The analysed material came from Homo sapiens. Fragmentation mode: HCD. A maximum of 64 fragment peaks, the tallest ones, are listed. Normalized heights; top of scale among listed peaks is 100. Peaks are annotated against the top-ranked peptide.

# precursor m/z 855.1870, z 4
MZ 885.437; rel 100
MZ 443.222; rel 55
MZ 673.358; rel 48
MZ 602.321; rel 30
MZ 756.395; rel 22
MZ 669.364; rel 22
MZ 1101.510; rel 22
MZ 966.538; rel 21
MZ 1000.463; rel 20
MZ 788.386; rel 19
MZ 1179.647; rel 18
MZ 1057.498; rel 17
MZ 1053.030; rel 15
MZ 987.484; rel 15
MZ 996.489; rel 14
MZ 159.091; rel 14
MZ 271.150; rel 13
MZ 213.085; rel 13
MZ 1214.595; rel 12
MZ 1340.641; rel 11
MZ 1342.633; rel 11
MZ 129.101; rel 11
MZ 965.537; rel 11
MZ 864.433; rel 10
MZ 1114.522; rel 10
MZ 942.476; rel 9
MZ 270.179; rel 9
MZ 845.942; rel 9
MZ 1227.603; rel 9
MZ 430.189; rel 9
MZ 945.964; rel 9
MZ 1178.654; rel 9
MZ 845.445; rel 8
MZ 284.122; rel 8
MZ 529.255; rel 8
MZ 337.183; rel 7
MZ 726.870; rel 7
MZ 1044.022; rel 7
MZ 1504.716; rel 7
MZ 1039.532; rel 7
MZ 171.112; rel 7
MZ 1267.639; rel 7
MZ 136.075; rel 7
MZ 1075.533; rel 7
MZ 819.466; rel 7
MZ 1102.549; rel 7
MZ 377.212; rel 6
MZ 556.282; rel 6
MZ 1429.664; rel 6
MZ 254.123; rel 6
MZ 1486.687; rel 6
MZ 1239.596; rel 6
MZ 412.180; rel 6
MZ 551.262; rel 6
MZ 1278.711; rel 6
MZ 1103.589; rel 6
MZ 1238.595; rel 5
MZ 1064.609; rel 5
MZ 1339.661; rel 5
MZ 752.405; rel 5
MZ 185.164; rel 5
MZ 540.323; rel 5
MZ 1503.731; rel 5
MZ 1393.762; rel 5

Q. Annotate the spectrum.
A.
y5+: 602.321
y6+ +A: 673.358
y6++: 337.183
y7+ +D: 788.386
y8+ +P: 885.437
y8++: 443.222
y9+ +D: 1000.463
y10+ +T: 1101.510
y10++: 551.262
y11+ +L: 1214.595
b2+ +NR: 271.150
b5+ +PTS: 556.282
b6+ +I: 669.364
b7+ +S: 756.395
b8+ +W: 942.476
b9+ +D: 1057.498
b9++: 529.255
b10+ +G: 1114.522
b11+ +L: 1227.603
b12+ +D: 1342.633
b13+ +S: 1429.664
b14+ +G: 1486.687
b16++ +KL: 864.433
b17++ +Y: 945.964
b18++ +T: 996.489
b19++ +L: 1053.030
b2-NH3+: 254.123
b18-H2O++: 987.484
b19-H2O++: 1044.022
int(GL): 171.112
int(DP): 213.085
int(PDA): 284.122
imm(Y): 136.075
imm(W): 159.091

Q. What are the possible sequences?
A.
* NRPTSISWDGLDSGKLYTLVLTDPDAPSRKD (0.99)

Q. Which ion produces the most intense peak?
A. m/z 885.437 is labelled y8+, which refers to the last 8 residues (PDAPSRKD), charge 1+.

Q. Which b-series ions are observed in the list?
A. b2, b5, b6, b7, b8, b9, b10, b11, b12, b13, b14, b16, b17, b18 and b19.

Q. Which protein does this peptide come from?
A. Phosphatidylethanolamine-binding protein 1 (PEBP1, P30086), residues 48 to 78.